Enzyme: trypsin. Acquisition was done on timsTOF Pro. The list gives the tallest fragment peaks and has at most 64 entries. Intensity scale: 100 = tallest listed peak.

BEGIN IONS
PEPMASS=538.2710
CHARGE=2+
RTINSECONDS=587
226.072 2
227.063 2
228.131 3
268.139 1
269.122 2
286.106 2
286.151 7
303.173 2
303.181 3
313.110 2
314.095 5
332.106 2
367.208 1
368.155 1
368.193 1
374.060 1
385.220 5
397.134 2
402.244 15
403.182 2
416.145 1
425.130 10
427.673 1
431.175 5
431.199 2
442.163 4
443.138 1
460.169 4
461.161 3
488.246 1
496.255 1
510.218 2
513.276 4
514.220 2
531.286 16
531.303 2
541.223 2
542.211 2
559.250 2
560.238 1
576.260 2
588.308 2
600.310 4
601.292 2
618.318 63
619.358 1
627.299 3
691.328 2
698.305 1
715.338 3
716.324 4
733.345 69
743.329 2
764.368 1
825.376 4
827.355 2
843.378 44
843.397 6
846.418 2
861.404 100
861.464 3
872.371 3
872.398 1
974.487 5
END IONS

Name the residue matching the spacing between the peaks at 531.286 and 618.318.
It works out to 87.032, which fits serine (S) (residue mass 87.032).

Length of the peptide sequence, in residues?
A total of 9 residues.

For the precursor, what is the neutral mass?
1074.527 Da; that is (m/z − 1.00728) times 2.

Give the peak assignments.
{"y3 +VQR": 402.24, "y4 +E": 531.29, "y5 +S": 618.32, "y6 +D": 733.35, "y7 +Q": 861.40, "y8 +L": 974.49, "y2-NH3": 286.15, "y3-NH3": 385.22, "y4-H2O": 513.28, "y5-H2O": 600.31, "y5-NH3": 601.29, "y6-H2O": 715.34, "y6-NH3": 716.32, "y7-H2O": 843.40, "VQ internal": 228.13, "DSE-H2O internal": 314.10, "DSE internal": 332.11, "DSEV internal": 431.18, "QDSE internal": 460.17}

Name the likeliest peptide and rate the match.
TLQDSEVQR [0.99]

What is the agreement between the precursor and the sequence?
m/z (calc) = 538.2726; error = -2.9 ppm.

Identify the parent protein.
Vitamin K-dependent protein S isoform X1 (LOC106612582, A0A1S3SYC9, Salmo salar), residues 227 to 235 (other genes whose proteins hold it: 1).